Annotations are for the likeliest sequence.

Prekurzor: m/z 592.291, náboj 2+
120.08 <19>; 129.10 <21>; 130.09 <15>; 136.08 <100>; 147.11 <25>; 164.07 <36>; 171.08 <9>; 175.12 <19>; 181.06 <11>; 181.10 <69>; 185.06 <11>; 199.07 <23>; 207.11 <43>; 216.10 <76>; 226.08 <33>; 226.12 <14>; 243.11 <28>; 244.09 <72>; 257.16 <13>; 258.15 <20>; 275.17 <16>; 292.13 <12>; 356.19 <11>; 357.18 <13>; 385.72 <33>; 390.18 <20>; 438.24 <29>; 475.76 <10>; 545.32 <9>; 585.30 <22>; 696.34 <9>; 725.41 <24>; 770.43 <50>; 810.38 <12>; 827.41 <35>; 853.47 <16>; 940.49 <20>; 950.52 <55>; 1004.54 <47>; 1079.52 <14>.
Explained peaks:
ion	m/z
y1 +K	147.11
y2 +Q	275.17
y3 +Y	438.24
y4 +F	585.30
y6 +NQ	827.41
y7 +I	940.49
b2 +NE	244.09
b3 +I	357.18
y1-H2O	129.10
y1-NH3	130.09
y2-H2O	257.16
y2-NH3	258.15
y5-NH3	696.34
y6-NH3	810.38
b2-H2O	226.08
a2	216.10
internal NQ	243.11
internal YQ	292.13
internal INQ	356.19
internal NQF	390.18
immonium F	120.08
immonium Y	136.08
Peptide: NEINQFYQK
P(correct): 99%
Other possibilities: none in contention
PTMs: none; Chemical formula: C53H78N14O17; Calculated mass: 1182.5669 Da; Share of listed intensity explained: 56%; Cleavages seen: 6 of 8; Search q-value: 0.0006; Precursor neutral mass: 1182.567 Da; Termini: one end was not made by the enzyme; Stretches of unproven order: N1-E2, N4-Q5

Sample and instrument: Digestion protease: trypsin. MS2 fragmentation method: HCD.